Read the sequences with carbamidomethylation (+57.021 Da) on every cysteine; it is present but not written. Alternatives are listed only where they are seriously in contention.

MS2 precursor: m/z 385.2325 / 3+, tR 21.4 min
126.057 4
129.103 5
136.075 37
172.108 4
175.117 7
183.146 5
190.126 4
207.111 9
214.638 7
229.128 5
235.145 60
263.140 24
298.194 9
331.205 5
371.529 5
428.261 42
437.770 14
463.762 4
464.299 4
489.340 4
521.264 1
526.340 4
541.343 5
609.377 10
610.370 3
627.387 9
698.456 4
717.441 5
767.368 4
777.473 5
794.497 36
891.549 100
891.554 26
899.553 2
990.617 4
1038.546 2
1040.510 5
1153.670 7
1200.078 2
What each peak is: y1 175.117 | y3 331.205 | y4 428.261 | y4++ 214.638 | y7 794.497 | y8 891.554 | y9 990.617 | b2 263.140 | y7-NH3 777.473 | y8-NH3++ 437.770 | a2 235.145 | internal PPIR 464.299 | imm. Y 136.075
Hits:
* YVPPIRPVGR, probability 99%
PTMs: none; Chemical formula: C54H88N16O12; Monoisotopic mass: 1152.6768 Da; Precursor mass error: -0.9 ppm; Matched intensity: 55%; Bond coverage: 6 of 9; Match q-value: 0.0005; Measured neutral mass: 1152.676 Da; Stretches of unproven order: P4-R6, V8-G9

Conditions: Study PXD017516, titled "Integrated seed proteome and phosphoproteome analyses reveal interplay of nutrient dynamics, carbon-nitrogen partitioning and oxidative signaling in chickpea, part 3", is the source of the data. Sample origin: Cicer arietinum. Protein cleavage by trypsin. Recorded on TripleTOF 6600.